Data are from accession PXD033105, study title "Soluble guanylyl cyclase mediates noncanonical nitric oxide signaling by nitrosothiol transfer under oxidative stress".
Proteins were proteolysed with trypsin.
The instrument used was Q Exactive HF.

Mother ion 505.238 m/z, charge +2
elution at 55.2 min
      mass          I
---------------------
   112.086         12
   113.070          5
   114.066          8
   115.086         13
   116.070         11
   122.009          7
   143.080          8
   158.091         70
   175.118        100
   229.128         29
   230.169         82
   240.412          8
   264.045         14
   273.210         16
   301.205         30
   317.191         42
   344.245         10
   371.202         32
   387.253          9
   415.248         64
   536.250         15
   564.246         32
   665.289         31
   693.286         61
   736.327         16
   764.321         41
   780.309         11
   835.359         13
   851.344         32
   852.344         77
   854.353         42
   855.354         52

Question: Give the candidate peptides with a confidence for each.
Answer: (+229.16)-ANC(+45.99)EAAR (high)

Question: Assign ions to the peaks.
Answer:
* 112.09 = imm. R-NH3
* 115.09 = AA-CO internal
* 143.08 = AA internal
* 158.09 = y1-NH3
* 175.12 = y1
* 229.13 = y2-NH3
* 230.17 = intact tag
* 264.05 = NC(+45.99) internal
* 273.21 = a1
* 301.21 = b1
* 317.19 = y3
* 387.25 = a2
* 415.25 = b2
* 536.25 = a3
* 564.25 = b3
* 665.29 = a4
* 693.29 = b4
* 736.33 = a5
* 764.32 = b5
* 835.36 = b6

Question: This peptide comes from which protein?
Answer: Vigilin (Hdlbp, Q8VDJ3, Mus musculus), residues 634 to 640 (not unique: other genes encoding it, 1).

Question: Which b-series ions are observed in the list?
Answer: b1, b2, b3, b4, b5 and b6.

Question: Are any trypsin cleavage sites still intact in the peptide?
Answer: None were missed.